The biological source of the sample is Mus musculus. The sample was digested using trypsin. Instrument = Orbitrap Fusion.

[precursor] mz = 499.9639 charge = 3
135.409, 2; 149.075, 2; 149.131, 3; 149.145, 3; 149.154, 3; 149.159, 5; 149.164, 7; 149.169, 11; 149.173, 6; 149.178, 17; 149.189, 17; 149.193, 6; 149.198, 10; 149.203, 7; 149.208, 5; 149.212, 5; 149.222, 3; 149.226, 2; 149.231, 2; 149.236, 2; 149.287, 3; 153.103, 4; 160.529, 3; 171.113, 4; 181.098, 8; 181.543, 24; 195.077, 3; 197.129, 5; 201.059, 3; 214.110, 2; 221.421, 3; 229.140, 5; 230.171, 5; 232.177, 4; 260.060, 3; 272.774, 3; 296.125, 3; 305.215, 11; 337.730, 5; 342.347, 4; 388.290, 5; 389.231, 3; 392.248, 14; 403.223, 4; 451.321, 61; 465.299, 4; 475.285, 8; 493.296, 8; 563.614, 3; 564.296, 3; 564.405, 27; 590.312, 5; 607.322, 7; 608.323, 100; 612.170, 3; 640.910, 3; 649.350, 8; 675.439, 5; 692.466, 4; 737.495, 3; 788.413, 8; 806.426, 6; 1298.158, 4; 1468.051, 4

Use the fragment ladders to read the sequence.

The precursor at m/z 499.9639 with charge 3+ has a neutral mass of 1496.870 Da.

y series | from C-terminus | start H2O + H+ (19.018):
y1 451.321: +432.303 = K(+304.21)
y2 564.405: +113.084 = L/I
y3 692.466: +128.061 = Q
The last y ion falls 805.41 short of MH+, which corresponds to an unassigned stretch

Reading from the N-terminal end, the b series starts at a proton (1.007):
b1 392.248: +391.241 = S with the terminal +304.21
b2 493.296: +101.048 = T
b3 608.323: +115.027 = D
b5 806.426: +198.103 = a mass that would fit P + T
From the final b ion to the whole peptide (MH+ minus water): 673.44 = an unassigned stretch

Combined: (+304.21)-STD[gap 198.103]QLK(+304.21). These steps give only the mass of each gap. Mass does not tell L from I, so L stands for either.

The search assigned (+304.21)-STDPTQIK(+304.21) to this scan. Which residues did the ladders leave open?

PT weighs 198.100, for the gap of 198.103.
The peptide's calculated mass is 1496.870 Da.

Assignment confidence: 0.99
Ions assigned: 305.215 is tag ion; 392.248 is b1; 451.321 is y1; 465.299 is a2; 475.285 is b2-H2O; 493.296 is b2; 564.405 is y2; 590.312 is b3-H2O; 608.323 is b3; 675.439 is y3-NH3; 692.466 is y3; 788.413 is b5-H2O; 806.426 is b5